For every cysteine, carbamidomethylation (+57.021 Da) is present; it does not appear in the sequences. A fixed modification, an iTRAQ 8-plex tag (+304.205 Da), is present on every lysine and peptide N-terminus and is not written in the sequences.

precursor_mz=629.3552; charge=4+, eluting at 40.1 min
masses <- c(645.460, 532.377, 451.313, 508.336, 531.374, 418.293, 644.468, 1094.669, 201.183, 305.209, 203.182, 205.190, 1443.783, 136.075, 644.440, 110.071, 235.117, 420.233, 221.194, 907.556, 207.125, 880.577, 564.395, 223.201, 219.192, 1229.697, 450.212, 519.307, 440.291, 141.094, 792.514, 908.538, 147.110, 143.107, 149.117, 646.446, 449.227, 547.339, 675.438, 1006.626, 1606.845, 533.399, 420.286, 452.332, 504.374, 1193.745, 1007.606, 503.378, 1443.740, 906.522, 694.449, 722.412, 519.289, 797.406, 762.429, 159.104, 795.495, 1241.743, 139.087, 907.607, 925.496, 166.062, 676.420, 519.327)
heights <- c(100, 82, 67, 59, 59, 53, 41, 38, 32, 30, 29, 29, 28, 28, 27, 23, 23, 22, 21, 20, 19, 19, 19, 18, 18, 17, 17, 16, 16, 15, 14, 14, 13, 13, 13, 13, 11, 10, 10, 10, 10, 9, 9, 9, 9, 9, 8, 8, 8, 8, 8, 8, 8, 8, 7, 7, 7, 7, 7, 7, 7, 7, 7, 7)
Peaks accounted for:
451.313	y1
508.336	y2
795.495	y5
420.233	b1
519.307	b2
797.406	b4
1229.697	b5
1443.783	b7
722.412	b7²⁺
1606.845	b8
762.429	DKVD internal
136.075	Y immonium
305.209	cleaved tag
Peptide call: DVYDKVDYLSSLGK, 0.99
Mods: only the fixed ones | Formula: C93[13C]21H184N25[15N]3O34 | Mass error: -9.1 ppm | Cleavages seen: 9 of 13 | From protein: Flotillin (FLOT2, A0ABI8AMH0)

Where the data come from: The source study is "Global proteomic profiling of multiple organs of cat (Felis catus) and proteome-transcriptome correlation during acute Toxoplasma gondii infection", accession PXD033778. Source species: Felis catus. Digestion: trypsin. For these measurements the instrument was TripleTOF 5600.